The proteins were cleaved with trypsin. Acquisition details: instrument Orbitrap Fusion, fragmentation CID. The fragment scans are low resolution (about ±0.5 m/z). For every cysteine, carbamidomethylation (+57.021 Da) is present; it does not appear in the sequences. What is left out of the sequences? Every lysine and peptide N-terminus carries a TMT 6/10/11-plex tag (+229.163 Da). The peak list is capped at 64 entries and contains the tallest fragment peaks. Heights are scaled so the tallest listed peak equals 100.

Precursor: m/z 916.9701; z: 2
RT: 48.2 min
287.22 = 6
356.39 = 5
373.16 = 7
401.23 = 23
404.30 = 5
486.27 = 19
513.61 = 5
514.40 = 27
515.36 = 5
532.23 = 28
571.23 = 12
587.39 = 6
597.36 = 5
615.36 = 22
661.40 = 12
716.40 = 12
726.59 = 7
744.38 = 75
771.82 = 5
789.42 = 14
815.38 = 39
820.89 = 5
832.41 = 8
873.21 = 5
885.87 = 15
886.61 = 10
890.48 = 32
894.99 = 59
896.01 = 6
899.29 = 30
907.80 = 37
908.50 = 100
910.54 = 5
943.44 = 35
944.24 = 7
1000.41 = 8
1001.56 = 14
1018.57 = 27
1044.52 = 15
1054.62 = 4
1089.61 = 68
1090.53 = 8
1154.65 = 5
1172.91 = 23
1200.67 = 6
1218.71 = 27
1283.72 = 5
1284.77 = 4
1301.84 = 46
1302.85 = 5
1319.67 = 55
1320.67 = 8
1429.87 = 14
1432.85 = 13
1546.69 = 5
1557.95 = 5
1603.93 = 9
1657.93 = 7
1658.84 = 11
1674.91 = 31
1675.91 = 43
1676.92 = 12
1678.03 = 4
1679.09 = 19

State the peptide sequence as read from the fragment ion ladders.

The precursor has m/z 916.9701 and charge 2+, which gives a neutral mass of 1831.926 Da.

The y ladder begins at 19.018 (water plus a proton) and is read from the C-terminus:
y(n) 404.30: +385.28 = a gap, left open
y(n) 532.23: +127.93 = Q
y(n) 661.40: +129.17 = E
y(n) 789.42: +128.02 = Q
y(n) 890.48: +101.06 = T
y(n) 1018.57: +128.09 = Q
y(n) 1089.61: +71.04 = A
y(n) 1218.71: +129.10 = E
y(n) 1319.67: +100.96 = T
y(n) 1432.85: +113.18 = L/I
y(n) 1546.69: +113.84 = N
The whole peptide (MH+) lies 286.24 above the last y ion, matching G with the terminal +229.16

b series (read from the N-terminus; start 1.007, a proton):
b1 287.22: +286.21 = G with the terminal +229.16
b2 401.23: +114.01 = N
b3 514.40: +113.17 = L/I
b4 615.36: +100.96 = T
b5 744.38: +129.02 = E
b6 815.38: +71.00 = A
b7 943.44: +128.06 = Q
b8 1044.52: +101.08 = T
b10 1301.84: +257.32 = a gap (could be A + W, or C(+57.02) + P, or E + Q, or R + T, in either order)
b11 1429.87: +128.03 = Q
b12 1557.95: +128.08 = Q
b13 1658.84: +100.89 = T
Step from the last b ion to MH+ less water: 156.08 = R

Result: GNLTEAQTQEQQTR, 1831.923 Da (calculated). The steps do not tell L from I, so the letters chosen there are not shown by the ladders.

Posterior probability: 99%
Labelled peaks:
287.22: b1
373.16: a2
401.23: b2
404.30: y3
486.27: a3
514.40: b3
532.23: y4
587.39: a4
597.36: b4-H2O
615.36: b4
661.40: y5
716.40: a5
726.59: b5-H2O
744.38: b5
789.42: y6
815.38: b6
890.48: y7
907.80: precursor-H2O 2+
943.44: b7
1000.41: y8-H2O
1001.56: y8-NH3
1018.57: y8
1044.52: b8
1089.61: y9
1090.53: y9 isotope
1154.65: b9-H2O
1200.67: y10-H2O
1218.71: y10
1283.72: b10-H2O
1301.84: b10
1302.85: b10 isotope
1319.67: y11
1320.67: y11 isotope
1429.87: b11
1432.85: y12
1546.69: y13
1557.95: b12
1658.84: b13